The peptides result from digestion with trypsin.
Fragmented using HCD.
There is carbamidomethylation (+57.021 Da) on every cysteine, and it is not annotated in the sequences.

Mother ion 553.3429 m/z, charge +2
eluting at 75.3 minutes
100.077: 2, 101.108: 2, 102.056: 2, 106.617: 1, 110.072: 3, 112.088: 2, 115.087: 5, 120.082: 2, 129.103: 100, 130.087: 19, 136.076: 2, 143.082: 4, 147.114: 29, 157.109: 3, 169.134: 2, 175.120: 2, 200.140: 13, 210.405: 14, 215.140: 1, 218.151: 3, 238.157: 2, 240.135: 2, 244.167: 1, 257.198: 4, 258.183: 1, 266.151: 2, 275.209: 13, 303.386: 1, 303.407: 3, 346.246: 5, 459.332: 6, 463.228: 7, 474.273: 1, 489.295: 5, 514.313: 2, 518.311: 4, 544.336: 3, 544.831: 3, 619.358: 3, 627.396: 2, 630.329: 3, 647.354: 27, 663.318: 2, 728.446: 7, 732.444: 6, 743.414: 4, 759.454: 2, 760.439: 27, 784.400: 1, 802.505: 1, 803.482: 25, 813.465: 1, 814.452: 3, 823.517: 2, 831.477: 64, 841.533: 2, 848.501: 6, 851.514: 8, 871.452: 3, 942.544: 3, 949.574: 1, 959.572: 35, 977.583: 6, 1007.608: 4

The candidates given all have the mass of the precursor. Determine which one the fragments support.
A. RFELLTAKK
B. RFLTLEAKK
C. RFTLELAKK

Final answer: C, RFTLELAKK. Tally of matched b and y ions: 8 for A, 9 for B and 11 for C.

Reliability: very high, 99%
Peak labels:
101.108,imm K
102.056,imm E
112.088,imm R-NH3
120.082,imm F
129.103,y1-H2O
130.087,y1-NH3
147.114,y1
200.140,internal AK
215.140,internal TL
257.198,y2-H2O
258.183,y2-NH3
275.209,y2
346.246,y3
459.332,y4
518.311,b4
544.336,precursor-H2O 2+
544.831,precursor-NH3 2+
619.358,a5
630.329,b5-NH3
647.354,b5
732.444,a6
743.414,b6-NH3
760.439,b6
802.505,y7
803.482,a7
813.465,b7-H2O
814.452,b7-NH3
831.477,b7
942.544,b8-NH3
949.574,y8
959.572,b8